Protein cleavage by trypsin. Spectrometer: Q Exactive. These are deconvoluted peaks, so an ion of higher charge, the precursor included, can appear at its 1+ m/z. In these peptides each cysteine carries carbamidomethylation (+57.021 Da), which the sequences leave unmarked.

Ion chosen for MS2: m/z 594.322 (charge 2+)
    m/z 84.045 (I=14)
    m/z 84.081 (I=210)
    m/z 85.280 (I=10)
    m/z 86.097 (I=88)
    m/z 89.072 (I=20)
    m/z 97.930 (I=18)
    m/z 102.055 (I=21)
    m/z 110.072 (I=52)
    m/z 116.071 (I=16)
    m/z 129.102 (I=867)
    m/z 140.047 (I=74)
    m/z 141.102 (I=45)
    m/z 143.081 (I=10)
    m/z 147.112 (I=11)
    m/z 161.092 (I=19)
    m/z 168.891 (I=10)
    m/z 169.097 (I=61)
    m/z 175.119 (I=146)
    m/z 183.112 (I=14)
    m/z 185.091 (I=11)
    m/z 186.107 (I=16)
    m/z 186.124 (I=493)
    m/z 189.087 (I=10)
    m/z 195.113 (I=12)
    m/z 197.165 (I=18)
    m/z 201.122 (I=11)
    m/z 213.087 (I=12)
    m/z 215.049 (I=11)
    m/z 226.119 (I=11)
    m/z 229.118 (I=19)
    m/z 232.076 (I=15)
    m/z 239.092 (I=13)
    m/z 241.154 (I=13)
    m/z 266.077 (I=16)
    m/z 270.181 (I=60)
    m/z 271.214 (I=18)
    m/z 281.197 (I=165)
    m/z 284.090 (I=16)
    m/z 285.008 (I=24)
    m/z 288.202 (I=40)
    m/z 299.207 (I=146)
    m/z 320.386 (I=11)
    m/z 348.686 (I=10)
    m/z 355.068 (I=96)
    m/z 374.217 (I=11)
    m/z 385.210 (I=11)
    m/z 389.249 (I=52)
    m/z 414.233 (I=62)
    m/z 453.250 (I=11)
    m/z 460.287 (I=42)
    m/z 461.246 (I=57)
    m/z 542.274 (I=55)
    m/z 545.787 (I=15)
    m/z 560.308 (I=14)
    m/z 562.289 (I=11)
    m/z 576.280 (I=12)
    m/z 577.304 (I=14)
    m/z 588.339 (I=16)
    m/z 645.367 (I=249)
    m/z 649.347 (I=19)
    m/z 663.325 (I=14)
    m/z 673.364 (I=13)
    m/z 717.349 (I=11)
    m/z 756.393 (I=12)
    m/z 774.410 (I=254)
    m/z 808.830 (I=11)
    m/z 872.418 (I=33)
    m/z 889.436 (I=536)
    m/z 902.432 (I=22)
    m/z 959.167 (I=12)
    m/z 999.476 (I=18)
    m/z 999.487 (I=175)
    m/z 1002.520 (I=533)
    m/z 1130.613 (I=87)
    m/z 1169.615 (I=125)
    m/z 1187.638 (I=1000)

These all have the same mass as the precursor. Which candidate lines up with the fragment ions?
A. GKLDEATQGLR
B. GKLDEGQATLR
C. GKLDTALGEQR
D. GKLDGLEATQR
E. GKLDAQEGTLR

Candidate B, GKLDEGQATLR.

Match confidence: near certain, 99%
Marked peaks:
  84.045 imm E-H2O
  84.081 imm K-NH3
  86.097 imm L/I
  102.055 imm E
  169.097 b2-NH3+
  175.119 y1+
  186.124 b2+
  201.122 internal LD-CO
  229.118 internal LD
  271.214 a3+
  281.197 b3-H2O+
  288.202 y2+
  299.207 b3+
  389.249 y3+
  414.233 b4+
  460.287 y4+
  645.367 y6+
  756.393 y7-H2O+
  774.410 y7+
  872.418 y8-NH3+
  889.436 y8+
  1002.520 y9+
  1130.613 y10+
  1187.638 p+